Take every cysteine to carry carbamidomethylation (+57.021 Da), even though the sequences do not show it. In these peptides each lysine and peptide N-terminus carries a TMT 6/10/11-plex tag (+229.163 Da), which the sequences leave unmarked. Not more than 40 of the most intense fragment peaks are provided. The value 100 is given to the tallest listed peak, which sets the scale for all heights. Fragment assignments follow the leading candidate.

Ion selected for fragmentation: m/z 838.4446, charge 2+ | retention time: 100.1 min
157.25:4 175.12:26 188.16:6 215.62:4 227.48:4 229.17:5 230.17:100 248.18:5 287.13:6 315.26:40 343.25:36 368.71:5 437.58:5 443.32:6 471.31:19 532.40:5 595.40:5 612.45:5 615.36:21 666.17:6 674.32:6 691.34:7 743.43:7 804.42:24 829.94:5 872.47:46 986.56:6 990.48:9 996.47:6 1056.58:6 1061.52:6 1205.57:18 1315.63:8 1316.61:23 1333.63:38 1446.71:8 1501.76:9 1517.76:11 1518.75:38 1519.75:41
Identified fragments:
* 175.12 = y1+
* 691.34 = y6+
* 804.42 = y7+
* 990.48 = y9+
* 1061.52 = y10+
* 1205.57 = y12+
* 1333.63 = y13+
* 343.25 = b1+
* 471.31 = b2+
* 615.36 = b4+
* 743.43 = b6+
* 872.47 = b7+
* 1056.58 = b9+
* 1501.76 = b13+
* 287.13 = y2-NH3+
* 1315.63 = y13-H2O+
* 1316.61 = y13-NH3+
* 315.26 = a1+
* 443.32 = a2+
* 829.94 = precursor-NH3++
* 230.17 = tag ion
ID: IQGSAGEIATSQER - almost certain
Formula: C66[13C]4H119N20[15N]O26
Calculated monoisotopic mass: 1674.8740 Da
Error: +0.4 ppm
Share of listed intensity explained: 72%
Bond coverage: 9 of 13
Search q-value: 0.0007
Protein: NFX1-type zinc finger-containing protein 1 (ZNFX1, Q9P2E3)
Protein's organism: Homo sapiens
Precursor neutral mass: 1674.875 Da
Order not fixed by the main ion series: G3-S4, T10-E13

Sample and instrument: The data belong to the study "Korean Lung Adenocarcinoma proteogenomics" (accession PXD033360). The sample comes from Homo sapiens. Sample conditions: material: lung tissue; clinical group: never-smoker lung adenocarcinoma without EGFR or ALK alteration; extract: tryptic peptides, high-pH reversed-phase fraction, global proteome; fraction: 3. Protein cleavage by trypsin. Note that the data were acquired on Q Exactive with HCD fragmentation.